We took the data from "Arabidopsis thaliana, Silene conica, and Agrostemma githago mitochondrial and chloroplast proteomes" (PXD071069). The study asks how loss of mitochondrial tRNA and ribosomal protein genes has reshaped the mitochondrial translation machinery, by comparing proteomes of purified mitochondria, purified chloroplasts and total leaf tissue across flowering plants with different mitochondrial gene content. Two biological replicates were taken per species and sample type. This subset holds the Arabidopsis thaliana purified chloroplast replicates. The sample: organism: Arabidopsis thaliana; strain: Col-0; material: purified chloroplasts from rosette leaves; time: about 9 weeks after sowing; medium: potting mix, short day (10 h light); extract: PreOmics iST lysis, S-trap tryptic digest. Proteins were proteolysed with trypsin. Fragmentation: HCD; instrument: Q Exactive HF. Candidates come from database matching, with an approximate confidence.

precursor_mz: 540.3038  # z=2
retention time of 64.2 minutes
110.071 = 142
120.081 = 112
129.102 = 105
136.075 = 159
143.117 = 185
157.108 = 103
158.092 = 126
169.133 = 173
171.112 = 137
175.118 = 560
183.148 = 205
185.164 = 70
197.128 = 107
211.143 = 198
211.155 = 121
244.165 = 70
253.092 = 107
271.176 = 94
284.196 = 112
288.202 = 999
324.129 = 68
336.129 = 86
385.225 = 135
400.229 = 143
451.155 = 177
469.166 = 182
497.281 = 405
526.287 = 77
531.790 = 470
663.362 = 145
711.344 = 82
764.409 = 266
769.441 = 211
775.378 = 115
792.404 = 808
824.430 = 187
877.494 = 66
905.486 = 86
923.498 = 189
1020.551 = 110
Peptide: RVLYMEIR [0.99]
Modified residues: none
Mass error: -2.5 ppm
Bond coverage: 6 of 7
Measured neutral mass: 1078.593 Da
Residues the ladder does not order: Y4-M5
Ion assignments: 136.075 (imm(Y)) | 157.108 (y1-H2O) | 158.092 (y1-NH3) | 175.118 (y1) | 271.176 (y2-NH3) | 288.202 (y2) | 531.790 (prec-NH3(2+)) | 663.362 (b5) | 711.344 (y5) | 764.409 (a6) | 775.378 (b6-NH3) | 792.404 (b6) | 824.430 (y6) | 877.494 (a7) | 905.486 (b7) | 923.498 (y7)